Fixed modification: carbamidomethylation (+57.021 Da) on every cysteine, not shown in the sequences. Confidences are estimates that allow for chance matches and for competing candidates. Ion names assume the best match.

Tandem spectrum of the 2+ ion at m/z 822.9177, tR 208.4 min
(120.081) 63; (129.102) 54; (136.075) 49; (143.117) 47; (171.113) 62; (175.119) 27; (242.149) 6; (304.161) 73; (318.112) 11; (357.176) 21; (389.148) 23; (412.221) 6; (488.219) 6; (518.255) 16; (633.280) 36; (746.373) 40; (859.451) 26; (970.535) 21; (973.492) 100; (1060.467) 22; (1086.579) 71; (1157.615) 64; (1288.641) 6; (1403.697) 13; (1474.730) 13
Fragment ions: y1 = 175.119, y2 = 304.161, y4 = 518.255, y5 = 633.280, y6 = 746.373, y7 = 859.451, y8 = 973.492, y9 = 1086.579, y10 = 1157.615, y11 = 1288.641, y12 = 1403.697, y13 = 1474.730, b2 = 171.113, b3 = 242.149, b4 = 357.176, b5 = 488.219, a2 = 143.117, internal-ADM = 318.112, internal-ADMA = 389.148
Peptide: AVADMALNLLDVDER
ID confidence: near certain
Not ruled out: none found
PTMs: none
Precursor error: +1.2 ppm
Intensity explained: 75%
Backbone bonds with an ion: 12 of 14
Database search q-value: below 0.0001
Source protein: Holliday junction branch migration complex subunit RuvB (ruvB, Q88NJ0)
Species: Pseudomonas putida
Order not fixed by the main ion series: A1-V2, V12-D13

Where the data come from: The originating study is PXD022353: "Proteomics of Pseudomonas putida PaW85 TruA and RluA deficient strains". The analysed material came from Pseudomonas putida KT2440. Proteolytic enzyme: trypsin. Mass spectrometer: LTQ Orbitrap XL.